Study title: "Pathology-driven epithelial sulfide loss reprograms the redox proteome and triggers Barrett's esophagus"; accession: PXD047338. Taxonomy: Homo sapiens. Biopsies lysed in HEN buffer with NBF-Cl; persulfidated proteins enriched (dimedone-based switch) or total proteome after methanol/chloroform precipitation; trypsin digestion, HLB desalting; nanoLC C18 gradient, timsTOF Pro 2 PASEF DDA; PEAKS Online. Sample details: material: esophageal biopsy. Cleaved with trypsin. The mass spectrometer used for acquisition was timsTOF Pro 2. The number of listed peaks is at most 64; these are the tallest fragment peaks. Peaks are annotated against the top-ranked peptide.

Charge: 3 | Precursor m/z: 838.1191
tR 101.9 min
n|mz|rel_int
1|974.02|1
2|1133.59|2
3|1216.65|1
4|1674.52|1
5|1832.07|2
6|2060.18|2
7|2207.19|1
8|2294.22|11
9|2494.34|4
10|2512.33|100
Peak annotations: 974.02 -> y16^2, 1216.65 -> y10, 2060.18 -> y17, 2207.19 -> y18, 2294.22 -> y19, 2512.33 -> precursor
Peptide call: FASFIDKVQFLEQQNKVLETK
P(correct): 0.90
Formula: C116H182N28O34; Calculated monoisotopic mass: 2511.3373 Da; Intensity explained: 93%; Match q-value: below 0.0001; Source protein: Keratin, type II cytoskeletal 4 (KRT4, P19013); Position in protein: 148-168; Taxon: Homo sapiens; Observed mass: 2511.335 Da; Order not fixed by the main ion series: F1-A2, D6-L11, E12-K21